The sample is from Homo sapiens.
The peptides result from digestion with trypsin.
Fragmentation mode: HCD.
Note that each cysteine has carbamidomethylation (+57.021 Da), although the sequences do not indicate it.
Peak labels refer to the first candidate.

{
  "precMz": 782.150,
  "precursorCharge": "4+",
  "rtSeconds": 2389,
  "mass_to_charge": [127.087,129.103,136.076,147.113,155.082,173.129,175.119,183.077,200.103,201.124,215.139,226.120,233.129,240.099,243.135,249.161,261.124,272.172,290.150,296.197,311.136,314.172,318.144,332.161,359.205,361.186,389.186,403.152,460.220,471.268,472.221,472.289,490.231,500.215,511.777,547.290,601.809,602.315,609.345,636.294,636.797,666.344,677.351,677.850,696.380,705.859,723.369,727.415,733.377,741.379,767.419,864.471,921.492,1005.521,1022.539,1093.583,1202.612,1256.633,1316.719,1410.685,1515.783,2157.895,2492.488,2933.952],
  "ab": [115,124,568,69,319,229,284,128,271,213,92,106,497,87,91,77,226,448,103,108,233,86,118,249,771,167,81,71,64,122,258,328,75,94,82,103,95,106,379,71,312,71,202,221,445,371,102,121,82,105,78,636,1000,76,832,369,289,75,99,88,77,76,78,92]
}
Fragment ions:
- 921.492: y9
- 1022.539: y10
- 359.205: y3
- 864.471: y8
- 136.076: immonium Y
- 233.129: internal PY-28
- 272.172: y2
- 696.380: y6
- 609.345: y5
- 705.859: y14^2
- 1093.583: y11
- 472.289: y4
- 155.082: internal GP
- 1202.612: b11
- 175.119: y1
- 200.103: internal AQ
- 332.161: internal PYA
- 173.129: a2
- 261.124: internal PY
- 677.850: y13^2 isotope
- 201.124: b2
- 677.351: y13^2
- 727.415: b6
- 318.144: internal GPY
- 127.087: internal GP-28
- 296.197: b3-18
- 602.315: b11^2 isotope
- 226.120: internal PAG
- 741.379: y15^2
- 547.290: y11^2
- 601.809: b11^2
- 215.139: internal LE-28
- 243.135: internal LE
- 314.172: internal LEA
- 511.777: y10^2
- 767.419: y7
- 1515.783: b14
- 1005.521: y10-17
- 1256.633: y12
- 490.231: internal PYATG
Possible peptides:
1. LSLQERPAGSYLEAQAGPYATGPASHISPR via the M+1 peak - 0.85
2. LSLQERPAGSYLEAQ(deam)AGPYATGPASHISPR - 0.05
Elemental formula: C137H214N40O44; Calculated mass: 3123.5738 Da; Share of listed intensity explained: 80%; Organism: Homo sapiens; Stretches of unproven order: L1-S2, L3-R6, P7-Y11, L12-A14